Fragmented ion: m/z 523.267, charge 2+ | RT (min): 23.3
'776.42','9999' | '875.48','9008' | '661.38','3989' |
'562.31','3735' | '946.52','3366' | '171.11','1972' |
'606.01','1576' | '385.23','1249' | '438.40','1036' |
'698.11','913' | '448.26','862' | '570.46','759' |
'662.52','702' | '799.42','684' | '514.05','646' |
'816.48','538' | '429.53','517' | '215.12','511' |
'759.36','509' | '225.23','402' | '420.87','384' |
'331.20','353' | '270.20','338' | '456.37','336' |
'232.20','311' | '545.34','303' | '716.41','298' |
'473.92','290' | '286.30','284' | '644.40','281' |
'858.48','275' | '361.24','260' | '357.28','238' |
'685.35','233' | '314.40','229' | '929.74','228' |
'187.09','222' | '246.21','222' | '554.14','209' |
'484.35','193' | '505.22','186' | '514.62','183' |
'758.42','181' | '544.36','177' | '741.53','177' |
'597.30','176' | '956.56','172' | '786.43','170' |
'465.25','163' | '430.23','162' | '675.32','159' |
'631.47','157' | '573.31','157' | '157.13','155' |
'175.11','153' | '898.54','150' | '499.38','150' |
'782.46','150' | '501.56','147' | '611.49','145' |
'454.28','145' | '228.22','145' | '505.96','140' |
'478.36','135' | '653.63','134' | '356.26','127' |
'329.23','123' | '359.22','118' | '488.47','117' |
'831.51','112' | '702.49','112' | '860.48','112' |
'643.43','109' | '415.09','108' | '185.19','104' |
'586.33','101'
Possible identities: {"VAVDVNSEGR": "99%"}
PTMs: none; Molecular formula: C42H72N14O17; Calculated mass: 1044.5200 Da; Share of listed intensity explained: 76%; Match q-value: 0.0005; Order taken from the database: G9-R10
Ion assignments:
y2+: 232.20
y3+: 361.24
y4+: 448.26
y5+: 562.31
y6+: 661.38
y6++: 331.20
y7+: 776.42
y8+: 875.48
y8++: 438.40
y9+: 946.52
y9++: 473.92
b2+: 171.11
b3+: 270.20
b4+: 385.23
b7+: 685.35
y2-NH3+: 215.12
y5-NH3+: 545.34
y6-NH3+: 644.40
y7-NH3+: 759.36
y8-NH3+: 858.48
a4+: 357.28
a5+: 456.37
a6+: 570.46
y6+ isotope: 662.52

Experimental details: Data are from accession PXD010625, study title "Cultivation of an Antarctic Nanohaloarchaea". The study cultivates the Antarctic nanohaloarchaeon Candidatus Nanohaloarchaeum antarcticus and shows it depends on the haloarchaeal host Halorubrum lacusprofundi. Proteomics of an enrichment co-culture rich in the nanohaloarchaeon assessed its metabolic pathways and the very large SPEARE protein. Protein from one culture was separated by gel electrophoresis into molecular-weight slices, and each slice was analysed. Protein digestion was performed with trypsin. The mass spectrometer used for acquisition was Orbitrap Fusion Lumos. Fragments were measured at unit resolution, so match them within 0.5 m/z.